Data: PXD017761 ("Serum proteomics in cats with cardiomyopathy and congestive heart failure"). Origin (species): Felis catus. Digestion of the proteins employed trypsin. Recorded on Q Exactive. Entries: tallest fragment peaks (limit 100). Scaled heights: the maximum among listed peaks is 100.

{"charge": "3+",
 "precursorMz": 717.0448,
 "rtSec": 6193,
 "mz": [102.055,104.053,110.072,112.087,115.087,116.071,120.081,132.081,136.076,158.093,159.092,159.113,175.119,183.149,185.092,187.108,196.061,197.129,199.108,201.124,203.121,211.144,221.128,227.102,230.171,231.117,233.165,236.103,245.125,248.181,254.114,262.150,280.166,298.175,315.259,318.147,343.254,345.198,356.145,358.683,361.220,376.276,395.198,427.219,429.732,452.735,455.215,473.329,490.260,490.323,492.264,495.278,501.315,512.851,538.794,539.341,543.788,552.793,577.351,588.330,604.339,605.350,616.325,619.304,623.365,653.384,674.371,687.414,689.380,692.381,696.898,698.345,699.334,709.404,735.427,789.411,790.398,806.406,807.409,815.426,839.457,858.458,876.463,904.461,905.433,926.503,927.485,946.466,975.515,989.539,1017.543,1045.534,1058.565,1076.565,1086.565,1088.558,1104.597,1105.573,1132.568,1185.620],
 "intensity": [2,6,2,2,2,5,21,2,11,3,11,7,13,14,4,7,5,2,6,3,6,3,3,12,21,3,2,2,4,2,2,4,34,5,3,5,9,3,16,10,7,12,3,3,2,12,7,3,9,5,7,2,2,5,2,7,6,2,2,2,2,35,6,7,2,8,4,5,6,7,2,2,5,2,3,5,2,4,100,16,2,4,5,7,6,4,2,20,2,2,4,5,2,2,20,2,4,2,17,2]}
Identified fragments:
- y1 +R, 175.119
- y2 +S, 262.150
- y3 +V, 361.220
- y4 +E, 490.260
- y5 +E, 619.304
- y6++ +P, 358.683
- y7 +V, 815.426
- y8 +M, 946.466
- y9 +V, 1045.534
- y10 +S, 1132.568
- b1 +(tmt)-L, 343.254
- b2 +F, 490.323
- b3 +D, 605.350
- b4 +S, 692.381
- b5 +D, 807.409
- b6 +P, 904.461
- b7 +I, 1017.543
- y1-NH3, 158.093
- y2-NH3, 245.125
- y6-H2O, 698.345
- y6-NH3, 699.334
- b4-H2O, 674.371
- b8-H2O, 1086.565
- a1, 315.259
- a3, 577.351
- a6, 876.463
- internal-SV-CO, 159.113
- internal-PI-CO, 183.149
- internal-SV, 187.108
- internal-VP, 197.129
- internal-PE-CO, 199.108
- internal-IS, 201.124
- internal-VM-CO, 203.121
- internal-PI, 211.144
- internal-PE, 227.102
- internal-VM, 231.117
- internal-PIS-H2O, 280.166
- internal-PIS, 298.175
- internal-SVM, 318.147
- internal-PEE, 356.145
- internal-VPEE, 455.215
- immonium E, 102.055
- immonium M, 104.053
- immonium R-NH3, 112.087
- immonium F, 120.081
- intact tag, 230.171
Sequence: (tmt)-LFDSDPISVMVPEEVSR
Confidence: 0.90
Elemental formula: C92[13C]4H154N21[15N]O31S
Calculated mass: 2148.0976 Da
Error: +7.0 ppm
Share of listed intensity explained: 71%
Bonds covered: 16 of 16
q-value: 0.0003
Protein's organism: Felis catus
Precursor neutral mass: 2148.113 Da